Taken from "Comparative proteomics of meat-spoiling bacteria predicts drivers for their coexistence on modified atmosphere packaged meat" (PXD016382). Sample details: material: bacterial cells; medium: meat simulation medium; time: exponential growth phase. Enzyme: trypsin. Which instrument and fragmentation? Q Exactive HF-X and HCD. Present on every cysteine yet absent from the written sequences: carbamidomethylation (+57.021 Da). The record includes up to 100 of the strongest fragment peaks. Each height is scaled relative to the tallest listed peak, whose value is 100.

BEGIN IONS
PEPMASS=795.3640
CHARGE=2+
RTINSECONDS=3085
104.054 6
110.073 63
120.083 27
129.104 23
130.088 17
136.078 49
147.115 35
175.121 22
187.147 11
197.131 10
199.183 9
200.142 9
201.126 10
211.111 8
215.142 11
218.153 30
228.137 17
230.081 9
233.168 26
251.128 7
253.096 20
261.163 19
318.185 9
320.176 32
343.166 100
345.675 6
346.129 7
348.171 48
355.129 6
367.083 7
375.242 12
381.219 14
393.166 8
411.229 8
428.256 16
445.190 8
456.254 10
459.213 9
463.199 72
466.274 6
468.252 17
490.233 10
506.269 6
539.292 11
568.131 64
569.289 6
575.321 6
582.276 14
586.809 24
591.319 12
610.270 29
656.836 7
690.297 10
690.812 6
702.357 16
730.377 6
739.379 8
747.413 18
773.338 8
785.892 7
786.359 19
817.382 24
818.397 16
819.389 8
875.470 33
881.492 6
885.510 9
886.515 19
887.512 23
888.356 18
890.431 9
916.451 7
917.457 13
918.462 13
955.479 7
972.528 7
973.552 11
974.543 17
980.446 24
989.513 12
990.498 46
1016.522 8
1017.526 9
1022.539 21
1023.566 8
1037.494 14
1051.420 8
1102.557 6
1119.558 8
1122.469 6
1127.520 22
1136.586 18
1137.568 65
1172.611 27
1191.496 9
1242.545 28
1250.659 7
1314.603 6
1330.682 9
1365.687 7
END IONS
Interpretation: LN[-17.0265]HDFYDYASYAK 0.70; else another sequence or form 0.30
Peak labels: H immonium (110.073) | F immonium (120.083) | y1-18 (129.104) | y1-17 (130.088) | Y immonium (136.078) | y1 (147.115) | y2-18 (200.142) | y2-17 (201.126) | b2 (211.111) | y2 (218.153) | int. HD (253.096) | a3 (320.176) | y6-17^2+ (343.166) | b3 (348.171) | y3 (381.219) | b4-18 (445.190) | b4 (463.199) | y4 (468.252) | y5 (539.292) | a5 (582.276) | b5 (610.270) | y6 (702.357) | b6 (773.338) | prec-18^2+ (786.359) | y7 (817.382) | b7 (888.356) | y8 (980.446) | b8 (1051.420) | b9 (1122.469) | y9 (1127.520) | b10-18 (1191.496) | y10 (1242.545)